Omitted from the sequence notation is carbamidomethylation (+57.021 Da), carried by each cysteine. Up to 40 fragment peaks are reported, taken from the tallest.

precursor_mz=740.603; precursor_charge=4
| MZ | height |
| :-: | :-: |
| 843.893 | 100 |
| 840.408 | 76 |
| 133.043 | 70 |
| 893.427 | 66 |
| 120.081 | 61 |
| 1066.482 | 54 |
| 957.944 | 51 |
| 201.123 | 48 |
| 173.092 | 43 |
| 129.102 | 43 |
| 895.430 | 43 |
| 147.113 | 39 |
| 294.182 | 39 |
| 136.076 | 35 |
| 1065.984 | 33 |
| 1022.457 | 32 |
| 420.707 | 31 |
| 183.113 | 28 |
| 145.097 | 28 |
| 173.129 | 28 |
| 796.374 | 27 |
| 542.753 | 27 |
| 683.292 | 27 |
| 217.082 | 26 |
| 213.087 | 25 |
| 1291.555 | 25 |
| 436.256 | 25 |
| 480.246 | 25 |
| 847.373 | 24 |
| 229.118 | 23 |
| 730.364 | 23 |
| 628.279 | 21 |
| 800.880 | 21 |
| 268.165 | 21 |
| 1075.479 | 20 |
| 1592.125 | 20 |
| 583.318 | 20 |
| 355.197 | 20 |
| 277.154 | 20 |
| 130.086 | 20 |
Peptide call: ATSIEVEVSEEVSQRLCSDPCFAAFK
Match confidence: secure, 98%
Chemical formula: C126H199N33O45S2 | Share of listed intensity explained: 76% | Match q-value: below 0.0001 | Taxon: Trichoplusia ni | Neutral mass: 2958.383 Da | Stretches of unproven order: A1-T2, S3-E7, S13-D19, P20-C21
Fragment assignments:
m/z 120.081: imm. F
m/z 129.102: y1-H2O
m/z 130.086: y1-NH3
m/z 133.043: imm. C(cam)
m/z 145.097: a2
m/z 147.113: y1
m/z 173.092: b2
m/z 173.129: int SI-CO
m/z 183.113: y3^2
m/z 201.123: int SI
m/z 213.087: int DP
m/z 217.082: int SE
m/z 229.118: int EV
m/z 277.154: y2-NH3
m/z 294.182: y2
m/z 355.197: b4-H2O
m/z 420.707: y7^2
m/z 436.256: y4
m/z 583.318: y5
m/z 730.364: b7
m/z 840.408: y7
m/z 843.893: y14^2
m/z 893.427: y15^2
m/z 957.944: y16^2
m/z 1022.457: y17^2
m/z 1065.984: y18^2
m/z 1066.482: y18^2 iso1

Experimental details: Taxonomy: Trichoplusia ni. Complexes overexpressed in High Five cells, purified by HisTrap and size-exclusion chromatography; in-solution urea denaturation, DTT/IAA, digestion with trypsin, LysC or AspN (semi-specific N-terminal search); Orbitrap Exploris 480. Sample conditions: strain: High Five cells; material: purified recombinant human UBR4/KCMF1/CALM1 complex with copurified insect proteins; extract: HisTrap affinity and size-exclusion purification. Proteolytic enzyme: trypsin. Instrument = Orbitrap Exploris 480; fragmentation = HCD.